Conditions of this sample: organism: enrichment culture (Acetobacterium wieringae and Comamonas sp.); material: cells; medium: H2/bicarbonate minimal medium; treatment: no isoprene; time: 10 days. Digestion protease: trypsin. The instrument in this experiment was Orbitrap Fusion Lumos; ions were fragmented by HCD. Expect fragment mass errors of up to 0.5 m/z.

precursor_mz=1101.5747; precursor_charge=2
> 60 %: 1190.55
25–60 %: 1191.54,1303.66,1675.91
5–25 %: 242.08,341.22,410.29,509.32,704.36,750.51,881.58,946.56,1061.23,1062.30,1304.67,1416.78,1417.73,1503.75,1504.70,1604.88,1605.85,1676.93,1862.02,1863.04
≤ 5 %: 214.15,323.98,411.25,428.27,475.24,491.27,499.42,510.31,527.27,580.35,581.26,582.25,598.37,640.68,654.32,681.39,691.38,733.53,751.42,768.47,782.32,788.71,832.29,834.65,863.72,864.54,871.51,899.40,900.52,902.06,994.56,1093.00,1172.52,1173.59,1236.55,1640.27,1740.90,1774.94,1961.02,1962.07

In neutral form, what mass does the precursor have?
2201.135 Da, obtained as 2 × (m/z − 1.00728).

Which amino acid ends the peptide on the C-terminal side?
Arginine, i.e. R.

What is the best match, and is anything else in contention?
QIVSVATSLIPFLENDDANR
Probability correct: 99%
Next best: none close

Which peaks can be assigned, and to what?
m/z 1190.55: y10
m/z 1191.54: y10 iso1
m/z 1675.91: y15
m/z 1303.66: y11
m/z 1604.88: y14
m/z 1676.93: y15 iso1
m/z 1862.02: y17
m/z 1503.75: y13
m/z 1504.70: y13 iso1
m/z 1416.78: y12
m/z 1863.04: y17 iso1
m/z 1304.67: y11 iso1
m/z 509.32: b5-H2O
m/z 1605.85: y14 iso1
m/z 1417.73: y12 iso1
m/z 242.08: b2
m/z 341.22: b3
m/z 881.58: b9-H2O
m/z 410.29: b4-H2O
m/z 946.56: y8
m/z 704.36: y6
m/z 1962.07: y18 iso1
m/z 527.27: b5
m/z 1774.94: y16
m/z 475.24: y4
m/z 1961.02: y18
m/z 428.27: b4
m/z 598.37: b6
m/z 214.15: a2
m/z 768.47: b8-H2O
m/z 499.42: a5
m/z 681.39: b7-H2O
m/z 871.51: a9
m/z 1172.52: y10-H2O
m/z 580.35: b6-H2O
m/z 994.56: b10-H2O

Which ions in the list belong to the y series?
y4, y6, y8, y10, y11, y12, y13, y14, y15, y16, y17 and y18.

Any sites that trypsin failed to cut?
Count: 0.